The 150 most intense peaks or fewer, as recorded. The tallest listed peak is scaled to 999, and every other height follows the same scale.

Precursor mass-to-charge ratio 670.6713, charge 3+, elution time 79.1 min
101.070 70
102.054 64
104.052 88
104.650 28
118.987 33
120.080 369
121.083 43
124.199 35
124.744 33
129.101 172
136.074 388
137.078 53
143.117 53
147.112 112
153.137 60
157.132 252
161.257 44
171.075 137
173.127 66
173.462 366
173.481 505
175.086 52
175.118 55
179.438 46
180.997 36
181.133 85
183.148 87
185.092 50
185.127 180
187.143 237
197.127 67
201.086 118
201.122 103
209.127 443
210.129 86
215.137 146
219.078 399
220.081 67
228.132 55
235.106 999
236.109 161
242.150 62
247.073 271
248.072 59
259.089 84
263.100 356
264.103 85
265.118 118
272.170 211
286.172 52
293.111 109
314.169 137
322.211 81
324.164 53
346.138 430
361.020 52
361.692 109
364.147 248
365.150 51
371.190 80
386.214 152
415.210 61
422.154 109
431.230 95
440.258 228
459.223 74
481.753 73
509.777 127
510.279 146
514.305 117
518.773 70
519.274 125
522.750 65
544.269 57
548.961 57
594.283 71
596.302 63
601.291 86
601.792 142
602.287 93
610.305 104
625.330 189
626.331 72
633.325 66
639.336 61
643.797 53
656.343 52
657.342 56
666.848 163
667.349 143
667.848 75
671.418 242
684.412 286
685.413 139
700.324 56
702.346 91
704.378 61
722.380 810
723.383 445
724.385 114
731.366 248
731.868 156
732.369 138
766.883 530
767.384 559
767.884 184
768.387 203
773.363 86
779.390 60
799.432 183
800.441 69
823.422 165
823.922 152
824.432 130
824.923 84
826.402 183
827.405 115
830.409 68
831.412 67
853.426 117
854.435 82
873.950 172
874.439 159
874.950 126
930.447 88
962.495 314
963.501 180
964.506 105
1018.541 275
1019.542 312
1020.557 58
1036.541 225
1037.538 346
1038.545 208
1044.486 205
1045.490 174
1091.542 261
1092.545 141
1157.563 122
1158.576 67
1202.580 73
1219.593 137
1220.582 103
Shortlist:
1. AIVSHMQYNLMPPSFFK: 0.98
Modified residues: none | Formula: C94H140N22O23S2 | Calculated mass: 2008.9903 Da | Matched intensity: 25% | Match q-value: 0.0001 | Measured neutral mass: 2008.992 Da | Residues the ladder does not order: A1-I2, V3-M6, P13-F16
Labelled peaks:
  101.070 imm. Q
  104.052 imm. M
  120.080 imm. F
  121.083 imm. F isotope
  129.101 y1-H2O+
  136.074 imm. Y
  137.078 imm. Y isotope
  147.112 y1+
  157.132 a2+
  185.127 b2+
  324.164 internal VSH
  361.692 y6++
  510.279 y4-H2O+
  522.750 b9++
  625.330 y5+
  626.331 y5+ isotope
  639.336 b6+
  704.378 y6-H2O+
  722.380 y6+
  723.383 y6+ isotope
  724.385 y6+ 2nd isotope
  767.384 b7+
  768.387 b7+ isotope
  853.426 y7+
  854.435 y7+ isotope
  930.447 b8+
  1044.486 b9+
  1045.490 b9+ isotope
  1157.563 b10+
Likely interfering peptide: DFTLAELQEYDGLKNPR, 3+, precursor 670.34. Ions: y1+ 175.118, b2+ 263.100, y2+ 272.170, b3+ 364.147, y3+ 386.214, y4+ 514.305, y6+ 684.412, y7+ 799.432, y8+ 962.495, y9+ 1091.542, y10+ 1219.593

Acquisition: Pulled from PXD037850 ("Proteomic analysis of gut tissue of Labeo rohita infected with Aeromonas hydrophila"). Taxonomy: Labeo rohita. The sample: material: intestine tissue; treatment: vehicle (PBS injection); time: 48 hours post infection. The protease used was trypsin. Fragmentation by HCD; spectra measured on Orbitrap Fusion.